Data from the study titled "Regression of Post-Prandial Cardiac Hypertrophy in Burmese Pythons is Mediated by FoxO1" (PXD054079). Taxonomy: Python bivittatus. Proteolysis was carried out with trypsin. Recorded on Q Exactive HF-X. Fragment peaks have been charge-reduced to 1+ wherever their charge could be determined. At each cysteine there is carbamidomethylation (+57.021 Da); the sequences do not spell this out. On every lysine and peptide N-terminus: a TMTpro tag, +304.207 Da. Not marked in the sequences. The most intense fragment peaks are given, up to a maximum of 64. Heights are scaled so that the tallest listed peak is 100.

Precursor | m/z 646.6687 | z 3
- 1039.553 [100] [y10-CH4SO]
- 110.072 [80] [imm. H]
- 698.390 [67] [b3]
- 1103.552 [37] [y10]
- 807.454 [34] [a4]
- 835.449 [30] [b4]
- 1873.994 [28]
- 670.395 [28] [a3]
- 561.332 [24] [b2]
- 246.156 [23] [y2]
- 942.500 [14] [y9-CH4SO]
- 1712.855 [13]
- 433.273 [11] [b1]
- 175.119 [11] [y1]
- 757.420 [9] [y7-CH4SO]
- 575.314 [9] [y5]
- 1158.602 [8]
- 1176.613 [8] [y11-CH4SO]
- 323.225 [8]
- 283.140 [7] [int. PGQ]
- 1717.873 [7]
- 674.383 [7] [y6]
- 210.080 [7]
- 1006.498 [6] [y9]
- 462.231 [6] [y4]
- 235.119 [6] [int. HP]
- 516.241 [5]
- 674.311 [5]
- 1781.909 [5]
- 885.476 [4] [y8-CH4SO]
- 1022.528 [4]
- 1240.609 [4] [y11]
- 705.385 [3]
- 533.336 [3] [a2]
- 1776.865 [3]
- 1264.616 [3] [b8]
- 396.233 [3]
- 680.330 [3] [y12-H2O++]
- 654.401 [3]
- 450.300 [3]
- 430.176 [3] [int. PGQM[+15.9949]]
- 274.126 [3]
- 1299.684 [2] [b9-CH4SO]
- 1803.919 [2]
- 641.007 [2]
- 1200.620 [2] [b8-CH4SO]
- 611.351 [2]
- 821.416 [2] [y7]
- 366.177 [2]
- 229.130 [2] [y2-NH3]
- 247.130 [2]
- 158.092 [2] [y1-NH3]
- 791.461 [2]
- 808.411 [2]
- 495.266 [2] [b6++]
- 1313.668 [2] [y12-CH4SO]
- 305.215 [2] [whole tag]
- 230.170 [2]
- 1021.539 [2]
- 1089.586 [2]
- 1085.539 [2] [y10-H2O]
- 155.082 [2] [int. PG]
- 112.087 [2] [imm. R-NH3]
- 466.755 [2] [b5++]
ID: QQHHPGQM[+15.9949]VLSEAR
Posterior probability: 0.99
Modifications: oxidation on M8 | Calculated monoisotopic mass: 1936.9862 Da | Error: -1.0 ppm | Share of listed intensity explained: 82% | Cleavages seen: 12 of 13 | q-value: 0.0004 | Source protein: Obscurin-like protein 1 (OBSL1, A0A9F2R4A6) | Species: Python bivittatus | Measured neutral mass: 1936.984 Da | Stretches of unproven order: S11-E12